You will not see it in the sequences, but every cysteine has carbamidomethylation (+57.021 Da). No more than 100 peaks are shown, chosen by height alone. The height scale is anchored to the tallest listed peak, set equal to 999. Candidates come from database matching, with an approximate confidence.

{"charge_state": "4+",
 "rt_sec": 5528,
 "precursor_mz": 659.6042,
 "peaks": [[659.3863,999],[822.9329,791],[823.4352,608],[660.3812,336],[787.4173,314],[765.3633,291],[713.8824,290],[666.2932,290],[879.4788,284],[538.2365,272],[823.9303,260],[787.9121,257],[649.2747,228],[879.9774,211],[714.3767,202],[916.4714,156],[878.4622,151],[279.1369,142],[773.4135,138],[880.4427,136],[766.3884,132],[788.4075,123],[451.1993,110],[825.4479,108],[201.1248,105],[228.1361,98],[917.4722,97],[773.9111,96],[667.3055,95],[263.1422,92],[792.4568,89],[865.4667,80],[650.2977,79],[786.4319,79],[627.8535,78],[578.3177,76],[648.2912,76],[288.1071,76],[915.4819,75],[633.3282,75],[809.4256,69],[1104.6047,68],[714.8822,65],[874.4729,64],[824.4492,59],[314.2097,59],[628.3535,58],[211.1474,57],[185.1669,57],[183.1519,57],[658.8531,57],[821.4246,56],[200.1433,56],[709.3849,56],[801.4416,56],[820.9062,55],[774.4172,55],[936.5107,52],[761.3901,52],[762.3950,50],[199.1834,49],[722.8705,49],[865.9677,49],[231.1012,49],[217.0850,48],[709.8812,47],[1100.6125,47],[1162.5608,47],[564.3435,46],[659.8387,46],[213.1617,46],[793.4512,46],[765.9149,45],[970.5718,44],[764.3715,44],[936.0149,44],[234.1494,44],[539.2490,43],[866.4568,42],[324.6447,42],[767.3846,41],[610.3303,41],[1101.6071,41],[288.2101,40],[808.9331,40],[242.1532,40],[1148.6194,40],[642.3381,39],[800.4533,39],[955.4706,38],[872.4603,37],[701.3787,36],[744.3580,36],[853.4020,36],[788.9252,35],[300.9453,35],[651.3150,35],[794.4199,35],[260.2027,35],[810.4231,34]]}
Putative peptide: TVLLHEVPHEVGDFAILVQSGCSK
Confidence: near certain, 99%
Runners-up: none found
PTMs: only the fixed ones
Chemical formula: C117H187N31O36S
Matched intensity: 50%
Protein's organism: Homo sapiens
Cleavage: one end was not made by the enzyme
Residues the ladder does not order: T1-V2, L4-H5, E6-V7, P8-E10, G12-D13, G21-C22, S23-K24
Peaks accounted for: int VL-CO = 185.1669, int VQ-CO = 200.1433, b_2 = 201.1248, int VL = 213.1617, int VQ = 228.1361, y_2 = 234.1494, b_3 = 314.2097, y_6-H2O^2 = 324.6447, y_4 = 451.1993, y_5 = 538.2365, b_5 = 564.3435, b_10^2 = 578.3177, b_11^2 = 627.8535, b_11^2 iso1 = 628.3535, y_6-H2O = 648.2912, y_6-NH3 = 649.2747, y_6 = 666.2932, b_13^2 = 713.8824, y_7 = 765.3633, b_14^2 = 787.4173, b_14^2 iso1 = 787.9121, b_14^2 iso2 = 788.4075, b_7 = 792.4568, b_15^2 = 822.9329, b_15^2 iso1 = 823.4352, b_15^2 iso2 = 823.9303, y_8 = 878.4622, b_16^2 = 879.4788, b_16^2 iso1 = 879.9774, b_17^2 = 936.0149, b_17^2 iso1 = 936.5107

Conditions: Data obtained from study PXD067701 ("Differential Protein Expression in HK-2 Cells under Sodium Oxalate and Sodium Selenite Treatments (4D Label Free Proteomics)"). The sample is from Homo sapiens. The sample: strain: HK-2; material: cells. The enzyme used for digestion was trypsin. How were the spectra acquired? On Q Exactive, using HCD.